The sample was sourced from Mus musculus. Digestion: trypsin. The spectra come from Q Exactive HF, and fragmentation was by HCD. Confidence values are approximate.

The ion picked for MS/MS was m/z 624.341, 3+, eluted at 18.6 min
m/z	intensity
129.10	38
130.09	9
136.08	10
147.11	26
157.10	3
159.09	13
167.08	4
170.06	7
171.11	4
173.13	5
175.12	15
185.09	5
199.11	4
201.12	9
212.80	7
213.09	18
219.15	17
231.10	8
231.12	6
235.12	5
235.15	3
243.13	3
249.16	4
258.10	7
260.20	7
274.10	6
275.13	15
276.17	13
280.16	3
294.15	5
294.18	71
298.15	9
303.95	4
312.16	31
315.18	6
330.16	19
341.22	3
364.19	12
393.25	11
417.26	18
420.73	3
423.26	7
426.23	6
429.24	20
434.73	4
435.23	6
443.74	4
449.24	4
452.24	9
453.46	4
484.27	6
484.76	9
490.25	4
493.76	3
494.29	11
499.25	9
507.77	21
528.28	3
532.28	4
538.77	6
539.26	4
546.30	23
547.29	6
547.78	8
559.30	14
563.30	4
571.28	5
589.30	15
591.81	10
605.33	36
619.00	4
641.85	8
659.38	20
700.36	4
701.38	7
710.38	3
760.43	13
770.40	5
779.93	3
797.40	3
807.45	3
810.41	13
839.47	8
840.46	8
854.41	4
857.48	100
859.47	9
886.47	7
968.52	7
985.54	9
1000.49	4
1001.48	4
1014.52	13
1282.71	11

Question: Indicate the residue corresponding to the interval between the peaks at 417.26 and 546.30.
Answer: Gap 129.04: glutamate (E), residue mass 129.04.

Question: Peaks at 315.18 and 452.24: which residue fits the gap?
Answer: With a residue mass of 137.06, histidine (H) matches the gap of 137.06.

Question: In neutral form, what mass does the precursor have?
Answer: By the relation M = (m/z − 1.00728) × 3, M is 1870.001 Da.

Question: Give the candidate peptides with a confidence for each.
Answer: WKHHPSIQPTLEGGKR - very high, 99%

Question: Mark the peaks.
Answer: y1 at 175.12, y4 at 417.26, y5 at 546.30, y6 at 659.38, y7 at 760.43, y8 at 857.48, y8(2+) at 429.24, y9 at 985.54, y12 at 1282.71, y12(2+) at 641.85, b2 at 315.18, b3 at 452.24, b4 at 589.30, b7 at 886.47, b7(2+) at 443.74, b8 at 1014.52, b8(2+) at 507.77, y8-H2O at 839.47, y8-NH3 at 840.46, y8-NH3(2+) at 420.73, y9-NH3 at 968.52, y9-H2O(2+) at 484.27, y9-NH3(2+) at 484.76, y13-H2O(2+) at 701.38, y14-NH3(2+) at 770.40, b2-NH3 at 298.15, b7-H2O(2+) at 434.73, b7-NH3(2+) at 435.23, b8-NH3(2+) at 499.25, b9-H2O(2+) at 547.29, b9-NH3(2+) at 547.78, int PS-CO at 157.10, int PS-H2O at 167.08, int PT-CO at 171.11, int SI-CO at 173.13, int PS at 185.09, int PT at 199.11, int SI at 201.12, int HP at 235.12, int LE at 243.13, int HH at 275.13, int PSIQ at 426.23, imm. W at 159.09

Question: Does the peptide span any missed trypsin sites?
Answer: Missed cleavages: 2; C-terminal to K2 and K15.

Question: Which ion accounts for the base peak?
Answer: m/z 857.48 corresponds to y8, i.e. the last 8 residues (PTLEGGKR), charge 1+.

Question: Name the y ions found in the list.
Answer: y1, y4, y5, y6, y7, y8, y9 and y12.

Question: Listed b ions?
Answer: b2, b3, b4, b7 and b8.